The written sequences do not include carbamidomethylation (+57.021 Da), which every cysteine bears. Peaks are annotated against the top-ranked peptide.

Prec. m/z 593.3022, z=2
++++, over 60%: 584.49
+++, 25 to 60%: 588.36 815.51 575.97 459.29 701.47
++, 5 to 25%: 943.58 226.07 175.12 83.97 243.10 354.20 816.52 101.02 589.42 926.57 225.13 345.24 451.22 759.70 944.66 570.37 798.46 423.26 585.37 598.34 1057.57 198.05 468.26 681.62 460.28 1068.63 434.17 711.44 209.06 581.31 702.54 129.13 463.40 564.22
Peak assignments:
101.02,a1
175.12,y1
225.13,b2-H2O
226.07,b2-NH3
243.10,b2
345.24,y3
354.20,b3-NH3
459.29,y4
460.28,y4 iso1
463.40,y8-H2O^2
468.26,b4-NH3
570.37,y5-H2O or a5
581.31,b5-NH3
584.49,p-H2O^2
588.36,y5
589.42,y5 iso1
598.34,b5
701.47,y6
702.54,y6 iso1
798.46,y7-NH3
815.51,y7
816.52,y7 iso1
926.57,y8-NH3
943.58,y8
944.66,y8 iso1
1057.57,y9
Candidate: QNQNLENGLR
Reliability: very strong
Modified residues: none; Formula: C47H80N18O18; Calculated monoisotopic mass: 1184.5898 Da; Matched intensity: 77%; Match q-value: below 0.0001; Protein: Uncharacterized protein (TGME49_239300, S8GG84); Protein positions: 1141-1150; Species: Toxoplasma gondii; Observed mass: 1184.590 Da; Stretches of unproven order: G8-L9

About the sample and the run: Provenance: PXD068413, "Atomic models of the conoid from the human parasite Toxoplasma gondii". Sample from Toxoplasma gondii. Cryo-EM structures of the Toxoplasma gondii conoid complexes were determined and conoid proteins identified. Proteomics of isolated conoid preparations (gel-separated, pooled sections) supported protein identification; a single run is deposited. Peptides were generated by digestion with trypsin. These spectra were measured on Orbitrap Eclipse. MS2 resolution: low (0.5 m/z tolerance).